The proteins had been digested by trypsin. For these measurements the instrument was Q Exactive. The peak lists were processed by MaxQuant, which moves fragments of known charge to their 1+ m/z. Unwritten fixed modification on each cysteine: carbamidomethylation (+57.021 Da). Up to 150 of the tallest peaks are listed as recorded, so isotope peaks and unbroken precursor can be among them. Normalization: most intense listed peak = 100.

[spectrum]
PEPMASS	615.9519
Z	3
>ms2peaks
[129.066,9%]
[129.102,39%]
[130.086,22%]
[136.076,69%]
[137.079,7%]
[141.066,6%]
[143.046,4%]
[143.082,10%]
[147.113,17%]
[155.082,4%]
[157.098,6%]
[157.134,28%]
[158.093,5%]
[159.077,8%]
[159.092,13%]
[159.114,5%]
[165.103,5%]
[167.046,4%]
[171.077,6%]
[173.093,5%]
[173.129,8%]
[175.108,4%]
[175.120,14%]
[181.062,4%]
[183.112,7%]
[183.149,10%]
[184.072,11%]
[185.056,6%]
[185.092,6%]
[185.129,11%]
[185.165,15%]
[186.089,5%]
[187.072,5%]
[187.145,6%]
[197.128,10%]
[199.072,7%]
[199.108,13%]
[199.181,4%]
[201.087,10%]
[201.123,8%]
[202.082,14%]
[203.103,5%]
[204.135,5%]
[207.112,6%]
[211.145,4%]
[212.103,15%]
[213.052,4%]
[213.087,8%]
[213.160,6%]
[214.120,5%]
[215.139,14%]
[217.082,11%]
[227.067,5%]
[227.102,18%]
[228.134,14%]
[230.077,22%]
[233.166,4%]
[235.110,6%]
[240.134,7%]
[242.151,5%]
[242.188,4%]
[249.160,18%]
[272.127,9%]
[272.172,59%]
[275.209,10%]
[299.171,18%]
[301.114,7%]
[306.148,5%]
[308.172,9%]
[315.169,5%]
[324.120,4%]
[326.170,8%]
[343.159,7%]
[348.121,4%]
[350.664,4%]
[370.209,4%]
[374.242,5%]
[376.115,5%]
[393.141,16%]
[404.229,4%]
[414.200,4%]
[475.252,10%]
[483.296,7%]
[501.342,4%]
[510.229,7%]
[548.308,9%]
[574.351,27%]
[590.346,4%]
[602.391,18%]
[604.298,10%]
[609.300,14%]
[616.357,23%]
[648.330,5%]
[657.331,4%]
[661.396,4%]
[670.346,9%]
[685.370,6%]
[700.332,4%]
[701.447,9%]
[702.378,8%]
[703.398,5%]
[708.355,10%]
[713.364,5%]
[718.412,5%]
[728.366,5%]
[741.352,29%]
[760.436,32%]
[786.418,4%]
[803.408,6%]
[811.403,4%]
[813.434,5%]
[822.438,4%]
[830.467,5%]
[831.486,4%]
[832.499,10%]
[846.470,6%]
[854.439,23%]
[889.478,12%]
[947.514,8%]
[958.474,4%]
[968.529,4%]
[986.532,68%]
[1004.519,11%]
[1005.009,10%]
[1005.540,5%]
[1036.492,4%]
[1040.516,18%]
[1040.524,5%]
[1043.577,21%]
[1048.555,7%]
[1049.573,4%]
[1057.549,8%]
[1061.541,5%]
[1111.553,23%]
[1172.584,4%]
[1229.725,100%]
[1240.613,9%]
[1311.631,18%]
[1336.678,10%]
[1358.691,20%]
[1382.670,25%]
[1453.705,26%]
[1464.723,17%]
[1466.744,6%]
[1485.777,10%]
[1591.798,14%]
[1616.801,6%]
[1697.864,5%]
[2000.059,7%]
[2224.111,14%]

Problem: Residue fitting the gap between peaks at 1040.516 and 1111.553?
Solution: Delta = 71.037; match: alanine (A) (residue mass 71.037).

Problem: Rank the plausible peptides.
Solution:
1) NDYAAAEAWLHEQAEK (secure, 99%)

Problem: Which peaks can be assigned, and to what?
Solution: 129.102 is y(1)-H2O+, 130.086 is y(1)-NH3+, 136.076 is immonium Y, 137.079 is immonium Y isotope, 147.113 is y(1)+, 159.092 is immonium W, 202.082 is a(2)+, 213.052 is b(2)-NH3+, 214.120 is internal AAA, 230.077 is b(2)+, 306.148 is internal YAA, 343.159 is internal AAAE, 376.115 is b(3)-NH3+, 393.141 is b(3)+, 475.252 is y(4)+, 604.298 is y(5)+, 741.352 is y(6)+, 854.439 is y(7)+, 1040.516 is y(8)+, 1111.553 is y(9)+, 1311.631 is y(11)+, 1382.670 is y(12)+, 1453.705 is y(13)+

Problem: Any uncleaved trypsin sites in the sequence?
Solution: None present.